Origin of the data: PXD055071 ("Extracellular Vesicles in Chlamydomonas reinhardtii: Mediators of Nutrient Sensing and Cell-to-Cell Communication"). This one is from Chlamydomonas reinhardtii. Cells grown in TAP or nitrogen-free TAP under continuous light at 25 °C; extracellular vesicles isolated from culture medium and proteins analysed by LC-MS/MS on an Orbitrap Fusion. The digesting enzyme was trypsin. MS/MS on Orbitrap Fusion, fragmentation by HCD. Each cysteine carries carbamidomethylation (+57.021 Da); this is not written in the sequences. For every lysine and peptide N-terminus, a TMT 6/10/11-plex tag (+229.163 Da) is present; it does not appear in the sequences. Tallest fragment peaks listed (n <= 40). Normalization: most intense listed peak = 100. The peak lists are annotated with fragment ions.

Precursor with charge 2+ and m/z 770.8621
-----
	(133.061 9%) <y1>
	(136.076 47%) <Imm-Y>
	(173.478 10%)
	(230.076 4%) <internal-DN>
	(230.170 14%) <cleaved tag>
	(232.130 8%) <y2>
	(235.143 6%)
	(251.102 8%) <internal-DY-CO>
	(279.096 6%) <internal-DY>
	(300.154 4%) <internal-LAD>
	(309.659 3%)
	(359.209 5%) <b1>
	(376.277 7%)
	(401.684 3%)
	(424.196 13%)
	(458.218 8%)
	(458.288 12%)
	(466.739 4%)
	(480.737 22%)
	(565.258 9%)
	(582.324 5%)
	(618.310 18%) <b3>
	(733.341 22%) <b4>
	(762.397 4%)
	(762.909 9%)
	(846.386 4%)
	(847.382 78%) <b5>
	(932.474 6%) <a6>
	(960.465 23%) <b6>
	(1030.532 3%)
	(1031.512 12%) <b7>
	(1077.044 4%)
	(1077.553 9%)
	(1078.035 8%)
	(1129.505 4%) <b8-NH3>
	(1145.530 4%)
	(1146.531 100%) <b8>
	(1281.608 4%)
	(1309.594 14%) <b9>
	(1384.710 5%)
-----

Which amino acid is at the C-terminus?
Asparagine [N].

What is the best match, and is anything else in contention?
EVCDNLADYVN (prob. 99%)

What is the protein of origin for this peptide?
Pherophorin domain-containing protein (CHLRE_12g549000v5, A8IYF5), residues 237 to 247; it is shared, with other genes numbering 1.